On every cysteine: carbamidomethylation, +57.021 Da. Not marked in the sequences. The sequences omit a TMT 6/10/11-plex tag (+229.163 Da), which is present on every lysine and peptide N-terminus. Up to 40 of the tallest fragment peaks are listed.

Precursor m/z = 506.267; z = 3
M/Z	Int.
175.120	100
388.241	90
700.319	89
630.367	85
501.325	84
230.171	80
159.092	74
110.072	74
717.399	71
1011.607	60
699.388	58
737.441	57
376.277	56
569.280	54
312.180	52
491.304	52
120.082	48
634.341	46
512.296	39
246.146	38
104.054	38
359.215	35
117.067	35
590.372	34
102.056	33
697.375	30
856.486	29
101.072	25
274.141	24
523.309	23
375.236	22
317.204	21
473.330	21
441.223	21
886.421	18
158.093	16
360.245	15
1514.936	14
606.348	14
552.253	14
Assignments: 175.120 y(1) +R; 375.236 y(3) +TV; 512.296 y(4) +H; 697.375 y(6) +GQ; 359.215 b(1) +E; 634.341 b(3) +FQ; 158.093 y(1)-NH3; 606.348 a(3); 101.072 Imm-Q; 102.056 Imm-E; 110.072 Imm-H; 120.082 Imm-F; 159.092 Imm-W; 230.171 cleaved tag
Peptide: EFQWGQHTVR
Estimated confidence: 0.95
Elemental formula: C66[13C]4H102N19[15N]O18 | Share of listed intensity explained: 35% | Bonds covered: 6 of 9 | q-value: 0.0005 | Neutral mass: 1515.779 Da | Order not fixed by the main ion series: F2-Q3, G5-Q6, T8-V9
Probably mixed in: SAIESVMQEHR/3 at m/z 505.93, with 312.180 y(2); 388.241 b(2); 441.223 y(3); 501.325 b(3); 569.280 y(4); 630.367 b(4); 700.319 y(5); 717.399 b(5); 886.421 y(7)

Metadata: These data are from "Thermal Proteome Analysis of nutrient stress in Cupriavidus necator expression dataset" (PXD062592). Sample species: Cupriavidus necator H16. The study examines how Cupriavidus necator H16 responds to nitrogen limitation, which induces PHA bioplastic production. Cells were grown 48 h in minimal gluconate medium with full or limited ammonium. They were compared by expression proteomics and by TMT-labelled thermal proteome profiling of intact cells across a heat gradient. Recorded for this sample: strain: H16; material: cells. The sample was digested using trypsin. The measurements were made on Q Exactive. Peaks come from MaxQuant's processed lists, in which most multiply charged fragments are given as 1+.